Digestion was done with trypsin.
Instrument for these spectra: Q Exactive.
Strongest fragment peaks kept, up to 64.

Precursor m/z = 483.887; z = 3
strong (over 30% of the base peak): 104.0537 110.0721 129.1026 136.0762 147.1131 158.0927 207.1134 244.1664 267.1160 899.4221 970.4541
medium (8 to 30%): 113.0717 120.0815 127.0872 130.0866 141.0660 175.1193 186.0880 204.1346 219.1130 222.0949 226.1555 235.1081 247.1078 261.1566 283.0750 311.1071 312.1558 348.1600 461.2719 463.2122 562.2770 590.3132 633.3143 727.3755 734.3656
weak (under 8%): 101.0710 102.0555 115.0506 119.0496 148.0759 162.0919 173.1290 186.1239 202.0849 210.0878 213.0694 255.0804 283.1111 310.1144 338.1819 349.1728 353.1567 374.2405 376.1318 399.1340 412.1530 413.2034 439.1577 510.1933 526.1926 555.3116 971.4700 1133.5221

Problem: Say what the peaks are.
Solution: 147.11 -> y1 +K | 204.13 -> y2 +G | 261.16 -> y3 +G | 374.24 -> y4 +L | 461.27 -> y5 +S | 590.31 -> y6 +E | 727.38 -> y7 +H | 899.42 -> y9 +GD | 970.45 -> y10 +A | 1133.52 -> y11 +Y | 186.09 -> b2 +NA | 129.10 -> y1-H2O | 130.09 -> y1-NH3 | 186.12 -> y2-H2O | 158.09 -> a2 | 115.05 -> GG internal | 207.11 -> YA-CO internal | 235.11 -> YA internal | 310.11 -> GDH internal | 439.16 -> GDHE internal | 102.06 -> immonium E | 104.05 -> immonium M | 110.07 -> immonium H | 136.08 -> immonium Y

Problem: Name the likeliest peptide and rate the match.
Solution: NAMYAGDHESLGGK
Posterior probability: 99%
Other contenders: nothing close

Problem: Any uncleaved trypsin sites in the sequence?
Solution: No, none.